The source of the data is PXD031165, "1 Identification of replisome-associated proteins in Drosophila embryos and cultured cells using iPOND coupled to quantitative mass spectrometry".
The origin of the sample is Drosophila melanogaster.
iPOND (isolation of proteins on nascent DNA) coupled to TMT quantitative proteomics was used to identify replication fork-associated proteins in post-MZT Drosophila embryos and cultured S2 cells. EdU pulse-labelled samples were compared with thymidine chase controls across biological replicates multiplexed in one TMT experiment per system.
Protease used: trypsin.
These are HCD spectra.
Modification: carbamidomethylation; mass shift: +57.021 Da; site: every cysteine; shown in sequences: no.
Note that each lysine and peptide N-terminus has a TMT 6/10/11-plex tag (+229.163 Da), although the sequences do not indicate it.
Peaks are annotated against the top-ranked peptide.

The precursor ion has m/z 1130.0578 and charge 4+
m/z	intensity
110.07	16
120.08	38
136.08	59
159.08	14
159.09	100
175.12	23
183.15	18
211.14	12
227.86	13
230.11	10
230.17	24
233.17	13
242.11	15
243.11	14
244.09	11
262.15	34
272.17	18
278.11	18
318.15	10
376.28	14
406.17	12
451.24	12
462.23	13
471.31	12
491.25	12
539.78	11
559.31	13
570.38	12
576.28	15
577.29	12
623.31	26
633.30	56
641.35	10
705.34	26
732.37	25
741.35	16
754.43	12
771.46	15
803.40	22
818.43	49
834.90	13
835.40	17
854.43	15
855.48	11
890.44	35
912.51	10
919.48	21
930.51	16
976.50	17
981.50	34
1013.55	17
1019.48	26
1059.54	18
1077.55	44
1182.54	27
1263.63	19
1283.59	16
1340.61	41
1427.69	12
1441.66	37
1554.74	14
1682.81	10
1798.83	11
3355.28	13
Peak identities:
mz,ion
175.12,y1
272.17,y2
981.50,y9
491.25,y9^2
577.29,y11^2
890.44,y24^3
471.31,b2
570.38,b3
771.46,b5
1682.81,b28^2
754.43,b5-NH3
110.07,immonium H
120.08,immonium F
136.08,immonium Y
230.17,tag ion
Potential peptides:
  QIVSNLNLSATNSYNDQLMHSSQVNFQTATPPSAVEEPR, low